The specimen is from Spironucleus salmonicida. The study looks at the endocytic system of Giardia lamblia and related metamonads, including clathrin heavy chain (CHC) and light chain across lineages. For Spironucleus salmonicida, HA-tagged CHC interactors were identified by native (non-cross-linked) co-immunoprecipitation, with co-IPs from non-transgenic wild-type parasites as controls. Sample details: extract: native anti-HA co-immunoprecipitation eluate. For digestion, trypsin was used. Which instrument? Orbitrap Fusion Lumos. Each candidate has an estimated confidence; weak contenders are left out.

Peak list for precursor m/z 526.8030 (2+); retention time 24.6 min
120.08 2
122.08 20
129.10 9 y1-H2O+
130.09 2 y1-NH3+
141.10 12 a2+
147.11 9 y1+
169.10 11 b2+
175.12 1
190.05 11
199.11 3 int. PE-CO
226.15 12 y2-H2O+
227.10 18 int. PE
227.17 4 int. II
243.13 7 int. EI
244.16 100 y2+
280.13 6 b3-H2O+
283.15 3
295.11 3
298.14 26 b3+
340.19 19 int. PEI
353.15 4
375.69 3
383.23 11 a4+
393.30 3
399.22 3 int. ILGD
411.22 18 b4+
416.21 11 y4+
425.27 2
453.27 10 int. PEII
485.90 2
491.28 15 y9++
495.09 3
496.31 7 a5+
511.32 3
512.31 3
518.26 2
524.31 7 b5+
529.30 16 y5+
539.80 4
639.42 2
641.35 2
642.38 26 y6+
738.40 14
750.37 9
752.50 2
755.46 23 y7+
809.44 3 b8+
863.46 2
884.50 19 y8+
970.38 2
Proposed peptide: APEIILGDPK
Match probability: 99%
Modifications: none; Mass error: +0.1 ppm; Bonds covered: 8 of 9; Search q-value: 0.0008; Protein's organism: Spironucleus salmonicida; Measured neutral mass: 1051.591 Da; Residues the ladder does not order: G7-D8